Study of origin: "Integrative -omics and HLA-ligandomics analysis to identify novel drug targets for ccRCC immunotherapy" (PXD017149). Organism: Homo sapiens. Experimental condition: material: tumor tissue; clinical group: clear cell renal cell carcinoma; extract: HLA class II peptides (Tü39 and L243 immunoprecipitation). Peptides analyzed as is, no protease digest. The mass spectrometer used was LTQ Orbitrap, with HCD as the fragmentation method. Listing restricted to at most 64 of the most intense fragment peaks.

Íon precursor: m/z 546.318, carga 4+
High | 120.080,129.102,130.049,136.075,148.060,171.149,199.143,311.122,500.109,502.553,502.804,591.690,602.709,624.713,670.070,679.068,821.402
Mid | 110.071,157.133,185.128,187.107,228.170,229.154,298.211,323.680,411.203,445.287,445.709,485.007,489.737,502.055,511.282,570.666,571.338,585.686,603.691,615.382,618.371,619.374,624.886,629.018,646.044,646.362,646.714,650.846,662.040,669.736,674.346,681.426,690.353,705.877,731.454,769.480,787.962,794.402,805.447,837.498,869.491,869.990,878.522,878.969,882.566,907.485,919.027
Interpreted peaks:
148.060 → y1 +E
311.122 → y2 +Y
821.402 → y7
411.203 → y7++
650.846 → y11++
878.969 → y15++
629.018 → y16+++ +K
662.040 → y17+++ +V
199.143 → b2 +VV
298.211 → b3 +V
769.480 → b7
882.566 → b8 +I
624.886 → b11++ +HTK
681.426 → b12++ +L
591.690 → b16+++
624.713 → b17+++ +V
679.068 → b18+++ +Y
130.049 → y1-H2O
805.447 → y14-H2O++
878.522 → b16-NH3++
171.149 → a2
228.170 → int. VK
511.282 → int. PAKDV
674.346 → int. PAKDVY
110.071 → H immonium
136.075 → Y immonium
Assignment: VVVKEITIHTKLPAKDVYE - 0.99
Mods: none; Molecular formula: C101H168N24O29; Monoisotopic mass: 2181.2409 Da; Cleavages seen: 10 of 18; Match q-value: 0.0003; Source protein: Podocalyxin (PODXL, O00592); Protein positions: 408-426; Observed mass: 2181.243 Da